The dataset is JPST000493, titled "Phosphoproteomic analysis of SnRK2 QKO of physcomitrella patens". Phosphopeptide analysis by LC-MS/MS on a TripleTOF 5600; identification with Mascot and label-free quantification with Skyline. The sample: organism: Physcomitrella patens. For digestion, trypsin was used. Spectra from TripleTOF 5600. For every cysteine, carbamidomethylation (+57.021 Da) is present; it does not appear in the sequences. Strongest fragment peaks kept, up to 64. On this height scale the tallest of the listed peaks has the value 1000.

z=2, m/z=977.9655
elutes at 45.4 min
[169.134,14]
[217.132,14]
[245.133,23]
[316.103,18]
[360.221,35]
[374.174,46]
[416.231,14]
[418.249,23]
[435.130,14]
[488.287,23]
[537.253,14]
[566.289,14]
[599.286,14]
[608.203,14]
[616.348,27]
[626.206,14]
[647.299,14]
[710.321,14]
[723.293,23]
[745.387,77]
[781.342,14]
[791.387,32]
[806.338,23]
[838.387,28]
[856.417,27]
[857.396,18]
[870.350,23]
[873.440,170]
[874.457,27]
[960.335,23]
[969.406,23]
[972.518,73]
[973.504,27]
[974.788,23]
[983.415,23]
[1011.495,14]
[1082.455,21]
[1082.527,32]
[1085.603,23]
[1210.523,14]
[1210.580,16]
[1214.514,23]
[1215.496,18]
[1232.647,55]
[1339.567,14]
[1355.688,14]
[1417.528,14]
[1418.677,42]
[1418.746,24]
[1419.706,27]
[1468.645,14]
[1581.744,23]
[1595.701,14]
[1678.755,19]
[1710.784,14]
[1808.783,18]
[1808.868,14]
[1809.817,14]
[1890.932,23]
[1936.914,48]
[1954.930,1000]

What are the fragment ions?
360.221 [y3]; 488.287 [y4]; 616.348 [y5]; 745.387 [y6]; 873.440 [y7]; 972.518 [y8]; 1085.603 [y9]; 1232.647 [y10]; 1418.677 [y12]; 1581.744 [y13]; 791.387 [y13 2+]; 1710.784 [y14]; 245.133 [b2]; 374.174 [b3]; 723.293 [b6]; 870.350 [b7]; 983.415 [b8]; 1339.567 [b11]; 1595.701 [b13]; 1808.783 [b15]; 856.417 [y7-NH3]; 806.338 [b7-CH4SO]; 1954.930 [precursor]

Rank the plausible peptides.
LMEYGEM[+15.9949]LVQEQQNVK
How sure: very high
Alternatives: none

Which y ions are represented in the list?
y3, y4, y5, y6, y7, y8, y9, y10, y12, y13 and y14.